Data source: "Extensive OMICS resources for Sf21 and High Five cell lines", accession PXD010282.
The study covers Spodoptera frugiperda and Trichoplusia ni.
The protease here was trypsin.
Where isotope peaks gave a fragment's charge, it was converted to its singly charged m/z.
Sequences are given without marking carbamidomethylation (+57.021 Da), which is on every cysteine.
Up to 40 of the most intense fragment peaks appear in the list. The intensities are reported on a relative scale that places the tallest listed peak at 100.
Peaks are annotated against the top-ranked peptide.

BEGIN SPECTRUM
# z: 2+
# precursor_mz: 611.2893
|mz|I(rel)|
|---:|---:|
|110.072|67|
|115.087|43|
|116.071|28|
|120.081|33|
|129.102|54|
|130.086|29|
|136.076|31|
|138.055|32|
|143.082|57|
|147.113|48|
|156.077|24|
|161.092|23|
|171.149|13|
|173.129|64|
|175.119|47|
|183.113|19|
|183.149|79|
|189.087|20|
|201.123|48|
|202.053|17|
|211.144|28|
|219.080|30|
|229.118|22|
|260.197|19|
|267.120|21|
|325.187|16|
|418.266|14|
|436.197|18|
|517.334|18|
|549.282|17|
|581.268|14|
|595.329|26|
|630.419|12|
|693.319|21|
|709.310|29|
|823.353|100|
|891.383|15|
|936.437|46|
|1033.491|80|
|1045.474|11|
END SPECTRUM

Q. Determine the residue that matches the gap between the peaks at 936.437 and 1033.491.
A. The gap comes to 97.054. The residue that fits is proline (P), residue mass 97.053.

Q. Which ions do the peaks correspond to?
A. 175.119 y1, 436.197 y3, 549.282 y4, 709.310 y5, 823.353 y6, 936.437 y7, 1033.491 y8, 189.087 b2, 161.092 a2, 325.187 internal-PLN

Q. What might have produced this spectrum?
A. STPLNCLTCR
Reliability: 0.99
Competing matches: nothing close

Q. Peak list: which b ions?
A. b2.

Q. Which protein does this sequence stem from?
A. RING-type E3 ubiquitin transferase (LOC118268559, A0A9R0D421, Spodoptera frugiperda), residues 352 to 361.

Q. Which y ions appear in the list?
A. y1, y3, y4, y5, y6, y7 and y8.

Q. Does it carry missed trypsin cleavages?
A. None.